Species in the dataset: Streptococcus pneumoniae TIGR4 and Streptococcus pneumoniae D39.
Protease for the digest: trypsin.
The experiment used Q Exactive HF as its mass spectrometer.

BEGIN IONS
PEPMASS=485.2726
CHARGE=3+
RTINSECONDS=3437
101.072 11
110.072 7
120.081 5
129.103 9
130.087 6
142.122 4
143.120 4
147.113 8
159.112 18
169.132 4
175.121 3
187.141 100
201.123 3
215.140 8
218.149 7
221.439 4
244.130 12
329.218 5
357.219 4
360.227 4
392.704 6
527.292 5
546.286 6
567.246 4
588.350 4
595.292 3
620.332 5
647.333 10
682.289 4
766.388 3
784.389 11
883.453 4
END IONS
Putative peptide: TISVGLVHTADAAAK - 99%
PTMs: none
Backbone bonds with an ion: 9 of 14
Source protein: PTS system, mannose-specific IIC component (manM, A0A0H2ZNJ8)
Location: 117-131
Species: Streptococcus pneumoniae
Measured neutral mass: 1452.796 Da
Assigned peaks: {"immonium H": 110.07, "y(1)-H2O": 129.10, "y(1)-NH3": 130.09, "y(1)": 147.11, "a(2)": 187.14, "y(2)-NH3": 201.12, "b(2)": 215.14, "y(2)": 218.15, "internal SVG": 244.13, "y(4)": 360.23, "y(8)^2": 392.70, "y(11)^2": 527.29, "y(6)": 546.29, "y(13)^2": 620.33, "y(7)": 647.33, "y(8)-H2O": 766.39, "y(8)": 784.39, "y(9)": 883.45}